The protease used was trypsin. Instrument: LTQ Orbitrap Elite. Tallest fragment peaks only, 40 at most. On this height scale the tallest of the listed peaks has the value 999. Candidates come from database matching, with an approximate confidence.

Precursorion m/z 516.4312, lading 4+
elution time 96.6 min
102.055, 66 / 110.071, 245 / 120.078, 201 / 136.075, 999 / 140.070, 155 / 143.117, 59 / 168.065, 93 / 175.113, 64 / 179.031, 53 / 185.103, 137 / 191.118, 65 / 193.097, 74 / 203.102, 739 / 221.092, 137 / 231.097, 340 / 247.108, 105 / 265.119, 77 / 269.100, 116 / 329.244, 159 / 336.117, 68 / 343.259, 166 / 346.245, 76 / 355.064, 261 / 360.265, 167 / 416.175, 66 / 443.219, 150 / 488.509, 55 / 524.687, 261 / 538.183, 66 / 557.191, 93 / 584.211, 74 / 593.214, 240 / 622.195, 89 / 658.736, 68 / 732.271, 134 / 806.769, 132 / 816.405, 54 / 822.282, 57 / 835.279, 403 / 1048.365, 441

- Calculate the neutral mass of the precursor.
  2061.696 Da, which is the difference m/z − 1.00728 multiplied by 4.

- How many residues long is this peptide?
  It contains 16 residues.

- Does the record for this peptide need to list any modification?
  Yes. Mods: methylthio (MMTS) blocking on C5 and methylthio (MMTS) blocking on C12.

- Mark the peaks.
  443.219 → y3 +HMR
1048.365 → y8
524.687 → y8 2+
593.214 → y9 2+ +H
658.736 → y10 2+ +M
732.271 → y11 2+ +F
806.769 → y12 2+ +C(mmts)
538.183 → y12 3+
835.279 → y13 2+ +G
557.191 → y13 3+
231.097 → b2 +TE
584.211 → y9-H2O 2+
203.102 → a2
193.097 → YG-CO internal
221.092 → YG internal
416.175 → FMH internal
102.055 → immonium E
110.071 → immonium H
120.078 → immonium F
136.075 → immonium Y

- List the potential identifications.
    TEYGC(mmts)FMHPEDC(mmts)DHMR: secure